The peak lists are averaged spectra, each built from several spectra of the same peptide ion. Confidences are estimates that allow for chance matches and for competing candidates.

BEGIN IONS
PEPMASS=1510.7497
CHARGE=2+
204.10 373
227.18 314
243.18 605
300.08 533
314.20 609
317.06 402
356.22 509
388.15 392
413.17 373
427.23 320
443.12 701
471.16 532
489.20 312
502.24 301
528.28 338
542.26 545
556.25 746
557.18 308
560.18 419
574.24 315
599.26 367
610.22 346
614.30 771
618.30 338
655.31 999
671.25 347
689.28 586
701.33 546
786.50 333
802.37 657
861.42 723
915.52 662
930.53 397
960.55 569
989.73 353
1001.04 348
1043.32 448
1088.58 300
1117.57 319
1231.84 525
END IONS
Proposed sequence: LELAEVFLQPDTGEVQYQVC[Carbamidomethyl]SPEALGK, 0.99
Chemical formula: C134H210N32O45S | Calculated monoisotopic mass: 3019.4849 Da | Intensity explained: 49% | Order taken from the database: L1-E2, Q9-Y17, P22-E23, G26-K27
Annotation: y2 (204.10); b2 (243.18); y3 (317.06); b3 (356.22); y4 (388.15); b4 (427.23); a5 (528.28); b5 (556.25); b5 13C (557.18); y6 (614.30); b6 (655.31); y7 (701.33); b7 (802.37); y8 (861.42); b8 (915.52); y9 (960.55); y10 (1088.58)

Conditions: The origin of the sample is Zea mays. How were the ions fragmented? By HCD. Expect fragment mass errors of up to 0.5 m/z.